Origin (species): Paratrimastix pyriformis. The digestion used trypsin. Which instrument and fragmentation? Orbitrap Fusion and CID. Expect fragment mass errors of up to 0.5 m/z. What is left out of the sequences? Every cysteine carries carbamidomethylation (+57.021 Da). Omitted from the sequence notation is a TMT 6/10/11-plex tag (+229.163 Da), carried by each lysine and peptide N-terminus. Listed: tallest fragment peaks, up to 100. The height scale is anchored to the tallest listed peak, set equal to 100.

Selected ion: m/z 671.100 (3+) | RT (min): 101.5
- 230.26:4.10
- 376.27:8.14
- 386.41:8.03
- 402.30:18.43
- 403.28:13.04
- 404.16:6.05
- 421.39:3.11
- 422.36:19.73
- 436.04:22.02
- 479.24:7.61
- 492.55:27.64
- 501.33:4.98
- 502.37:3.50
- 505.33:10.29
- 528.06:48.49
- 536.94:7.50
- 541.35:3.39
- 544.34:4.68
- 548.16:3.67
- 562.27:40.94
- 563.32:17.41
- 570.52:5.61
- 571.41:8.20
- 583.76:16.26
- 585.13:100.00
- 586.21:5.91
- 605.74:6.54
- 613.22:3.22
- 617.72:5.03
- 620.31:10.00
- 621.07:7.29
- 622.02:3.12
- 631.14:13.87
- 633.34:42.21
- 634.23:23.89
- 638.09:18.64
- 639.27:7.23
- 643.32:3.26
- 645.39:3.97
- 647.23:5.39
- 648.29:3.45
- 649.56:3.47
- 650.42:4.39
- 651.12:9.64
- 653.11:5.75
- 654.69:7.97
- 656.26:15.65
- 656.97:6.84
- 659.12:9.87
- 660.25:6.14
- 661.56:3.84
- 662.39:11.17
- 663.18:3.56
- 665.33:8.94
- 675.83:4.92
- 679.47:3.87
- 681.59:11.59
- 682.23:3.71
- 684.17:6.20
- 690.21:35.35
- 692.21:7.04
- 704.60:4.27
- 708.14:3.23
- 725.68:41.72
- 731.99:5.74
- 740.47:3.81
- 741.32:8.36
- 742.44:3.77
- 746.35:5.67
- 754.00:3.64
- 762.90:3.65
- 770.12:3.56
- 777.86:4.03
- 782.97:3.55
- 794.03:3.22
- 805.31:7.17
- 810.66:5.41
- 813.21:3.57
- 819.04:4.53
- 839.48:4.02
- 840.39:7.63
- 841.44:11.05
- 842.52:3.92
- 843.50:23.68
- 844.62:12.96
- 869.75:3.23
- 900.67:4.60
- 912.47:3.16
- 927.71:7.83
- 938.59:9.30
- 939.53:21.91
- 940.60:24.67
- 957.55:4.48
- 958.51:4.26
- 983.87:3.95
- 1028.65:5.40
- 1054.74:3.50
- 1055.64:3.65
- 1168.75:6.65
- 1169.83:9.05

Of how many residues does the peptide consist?
It has 13 residues.

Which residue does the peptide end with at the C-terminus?
Lysine [K].

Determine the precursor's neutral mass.
A neutral mass of 2010.278 Da follows from (m/z − 1.00728) × 3.

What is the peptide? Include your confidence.
KIAVIANPLAGEK
Probability: 99%

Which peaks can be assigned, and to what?
376.27 (y1+) | 386.41 (b3++) | 422.36 (y6++) | 436.04 (b4++) | 492.55 (b5++) | 505.33 (y2+) | 528.06 (b6++) | 544.34 (y3-H2O+) | 562.27 (y3+) | 563.32 (y3+ isotope) | 571.41 (y9++) | 585.13 (b7++) | 633.34 (y4+) | 656.26 (y11++) | 665.33 (parent-H2O+++) | 690.21 (b9++) | 725.68 (b10++) | 746.35 (y5+) | 843.50 (y6+) | 844.62 (y6+ isotope) | 939.53 (y7-H2O+) | 957.55 (y7+) | 1028.65 (y8+) | 1054.74 (b6+) | 1168.75 (b7+)

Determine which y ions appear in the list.
y1, y2, y3, y4, y5, y6, y7, y8, y9 and y11.

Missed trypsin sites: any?
The peptide has 1, after K1.

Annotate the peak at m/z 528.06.
The signal at m/z 528.06 corresponds to b6++, namely the first 6 residues (KIAVIA), charge 2+.

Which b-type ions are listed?
b3, b4, b5, b6, b7, b9 and b10.